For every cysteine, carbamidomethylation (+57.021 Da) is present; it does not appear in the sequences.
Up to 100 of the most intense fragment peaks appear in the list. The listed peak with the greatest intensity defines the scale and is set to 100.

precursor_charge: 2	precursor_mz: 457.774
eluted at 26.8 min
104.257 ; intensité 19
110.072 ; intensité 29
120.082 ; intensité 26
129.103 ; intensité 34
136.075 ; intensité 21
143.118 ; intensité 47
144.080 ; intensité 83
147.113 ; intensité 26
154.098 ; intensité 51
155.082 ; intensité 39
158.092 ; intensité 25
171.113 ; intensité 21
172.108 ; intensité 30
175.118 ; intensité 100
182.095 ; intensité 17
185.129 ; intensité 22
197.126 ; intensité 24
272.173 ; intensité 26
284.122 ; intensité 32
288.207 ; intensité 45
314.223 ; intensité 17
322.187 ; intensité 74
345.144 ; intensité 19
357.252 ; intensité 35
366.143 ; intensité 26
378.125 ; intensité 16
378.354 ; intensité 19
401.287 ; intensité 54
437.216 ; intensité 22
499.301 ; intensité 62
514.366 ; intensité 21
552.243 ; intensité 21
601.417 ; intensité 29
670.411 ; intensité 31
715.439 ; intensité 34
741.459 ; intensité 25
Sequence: QANSLLLR
Estimated probability: 99%
Modified residues: none; Share of listed intensity explained: 27%; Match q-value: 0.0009; Source protein: 3'-phosphoadenosine 5'-phosphate phosphatase (cysQ, P9WKJ1); Residues: 52-59; Protein's organism: Mycobacterium tuberculosis; Precursor neutral mass: 913.533 Da; Order not fixed by the main ion series: Q1-A2, N3-S4
Ions assigned: [(175.118, "y1"), (401.287, "y3"), (288.207, "y2"), (715.439, "y6"), (172.108, "a2"), (158.092, "y1-NH3"), (514.366, "y4"), (182.095, "b2-H2O")]

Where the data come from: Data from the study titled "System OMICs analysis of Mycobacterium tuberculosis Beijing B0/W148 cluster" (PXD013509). The specimen is from Mycobacterium tuberculosis. Experimental condition: material: cells; medium: Middlebrook 7H9 with OADC; extract: whole-cell lysate, in-gel trypsin digest. Digestion was done with trypsin. Tandem mass spectra were obtained on Q Exactive.